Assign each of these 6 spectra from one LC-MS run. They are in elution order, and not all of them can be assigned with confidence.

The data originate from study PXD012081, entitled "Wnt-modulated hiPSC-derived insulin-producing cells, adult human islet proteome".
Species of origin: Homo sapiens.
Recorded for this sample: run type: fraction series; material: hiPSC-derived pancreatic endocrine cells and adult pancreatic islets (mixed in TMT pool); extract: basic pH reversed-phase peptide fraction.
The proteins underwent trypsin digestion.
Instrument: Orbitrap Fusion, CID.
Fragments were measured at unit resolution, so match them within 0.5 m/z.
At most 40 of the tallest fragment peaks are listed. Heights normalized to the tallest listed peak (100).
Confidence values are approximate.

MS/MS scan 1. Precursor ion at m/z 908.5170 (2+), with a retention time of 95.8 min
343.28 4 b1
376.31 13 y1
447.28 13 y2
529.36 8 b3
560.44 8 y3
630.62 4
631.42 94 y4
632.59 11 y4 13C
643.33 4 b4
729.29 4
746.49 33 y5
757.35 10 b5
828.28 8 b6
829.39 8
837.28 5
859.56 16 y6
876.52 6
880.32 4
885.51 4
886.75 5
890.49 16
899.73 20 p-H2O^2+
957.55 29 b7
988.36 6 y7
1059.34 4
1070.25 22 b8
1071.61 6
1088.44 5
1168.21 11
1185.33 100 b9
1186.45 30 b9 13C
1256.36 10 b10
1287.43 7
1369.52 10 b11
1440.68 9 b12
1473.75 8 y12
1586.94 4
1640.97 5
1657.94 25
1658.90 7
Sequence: (tmt)-LGENNAELN(deam)ALAK(tmt) (0.99)
Formula: C73[13C]8H136N18[15N]2O26
Explained intensity: 79%
Backbone bonds with an ion: 11 of 12

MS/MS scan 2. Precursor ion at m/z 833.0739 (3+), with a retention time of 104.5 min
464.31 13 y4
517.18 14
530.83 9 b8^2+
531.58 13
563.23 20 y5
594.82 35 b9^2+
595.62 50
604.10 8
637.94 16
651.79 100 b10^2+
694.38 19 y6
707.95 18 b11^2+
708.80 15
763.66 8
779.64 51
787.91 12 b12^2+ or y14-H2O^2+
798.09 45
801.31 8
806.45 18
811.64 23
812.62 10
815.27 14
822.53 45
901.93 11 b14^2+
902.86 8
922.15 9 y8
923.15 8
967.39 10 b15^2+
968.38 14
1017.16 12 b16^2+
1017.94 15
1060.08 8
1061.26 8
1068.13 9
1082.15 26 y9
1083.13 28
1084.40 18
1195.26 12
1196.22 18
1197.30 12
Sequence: (tmt)-AFHDM(ox)GGVQLIC(cam)NNMVTSTR via the M+1 peak (0.90)
Formula: C101[13C]4H171N30[15N]O33S3
Explained intensity: 37%
Backbone bonds with an ion: 8 of 19

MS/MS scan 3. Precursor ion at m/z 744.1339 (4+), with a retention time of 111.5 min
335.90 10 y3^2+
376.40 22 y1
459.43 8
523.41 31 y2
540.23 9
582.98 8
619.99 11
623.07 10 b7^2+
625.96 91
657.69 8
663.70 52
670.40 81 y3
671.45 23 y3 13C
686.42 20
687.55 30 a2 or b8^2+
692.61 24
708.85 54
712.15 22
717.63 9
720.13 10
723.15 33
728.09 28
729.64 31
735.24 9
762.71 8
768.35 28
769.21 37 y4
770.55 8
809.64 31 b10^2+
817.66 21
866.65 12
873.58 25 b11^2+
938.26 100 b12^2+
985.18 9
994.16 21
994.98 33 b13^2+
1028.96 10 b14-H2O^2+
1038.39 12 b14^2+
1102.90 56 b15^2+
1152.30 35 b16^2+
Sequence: (tmt)-K(tmt)QQNESAEDEQELSEVFM(ox)K(tmt) via the M+1 peak (0.90)
Formula: C118[13C]12H209N28[15N]3O45S
Explained intensity: 51%
Backbone bonds with an ion: 10 of 18

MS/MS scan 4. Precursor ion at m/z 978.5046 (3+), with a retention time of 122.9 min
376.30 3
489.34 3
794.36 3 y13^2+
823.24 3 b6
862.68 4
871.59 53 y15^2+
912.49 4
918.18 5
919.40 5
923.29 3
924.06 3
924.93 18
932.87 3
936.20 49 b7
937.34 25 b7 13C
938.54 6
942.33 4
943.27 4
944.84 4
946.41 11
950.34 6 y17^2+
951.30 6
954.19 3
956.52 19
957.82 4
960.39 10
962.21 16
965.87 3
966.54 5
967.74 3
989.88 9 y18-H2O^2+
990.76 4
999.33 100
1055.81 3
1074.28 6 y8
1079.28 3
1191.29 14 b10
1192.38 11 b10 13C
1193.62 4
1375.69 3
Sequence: (tmt)-NFSSGTIPGTPGPN(deam)GEDGVEQTAIK(tmt) via the M+1 peak (0.60)

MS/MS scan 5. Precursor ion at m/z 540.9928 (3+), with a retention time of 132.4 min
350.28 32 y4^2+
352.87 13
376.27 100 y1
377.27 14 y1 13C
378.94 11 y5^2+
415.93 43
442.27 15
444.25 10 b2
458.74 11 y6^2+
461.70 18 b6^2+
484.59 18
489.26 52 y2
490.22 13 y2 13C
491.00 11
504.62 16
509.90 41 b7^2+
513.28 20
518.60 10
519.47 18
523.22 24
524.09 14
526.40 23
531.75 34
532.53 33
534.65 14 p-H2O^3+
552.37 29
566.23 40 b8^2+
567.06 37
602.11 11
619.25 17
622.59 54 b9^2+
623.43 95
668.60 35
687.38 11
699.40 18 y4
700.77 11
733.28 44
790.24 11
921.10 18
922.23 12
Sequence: (tmt)-TILM(ox)C(cam)GPLIK(tmt) via the M+1 peak (0.99)
Formula: C67[13C]8H132N14[15N]2O18S2
Explained intensity: 41%
Backbone bonds with an ion: 7 of 9

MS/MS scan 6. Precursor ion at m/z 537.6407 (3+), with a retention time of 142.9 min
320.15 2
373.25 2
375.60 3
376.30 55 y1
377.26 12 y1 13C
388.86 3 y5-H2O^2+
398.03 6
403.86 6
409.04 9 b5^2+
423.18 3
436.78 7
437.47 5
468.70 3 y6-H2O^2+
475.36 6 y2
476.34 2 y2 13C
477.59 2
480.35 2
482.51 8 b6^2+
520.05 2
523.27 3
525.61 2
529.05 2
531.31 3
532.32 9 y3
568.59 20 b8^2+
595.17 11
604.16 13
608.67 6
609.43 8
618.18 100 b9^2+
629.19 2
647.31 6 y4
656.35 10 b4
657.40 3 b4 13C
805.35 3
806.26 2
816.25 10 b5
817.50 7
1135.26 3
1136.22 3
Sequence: (tmt)-LEALC(cam)FDGVK(tmt) via the M+1 peak (0.99)
Formula: C67[13C]8H122N14[15N]2O20S
Explained intensity: 71%
Backbone bonds with an ion: 6 of 9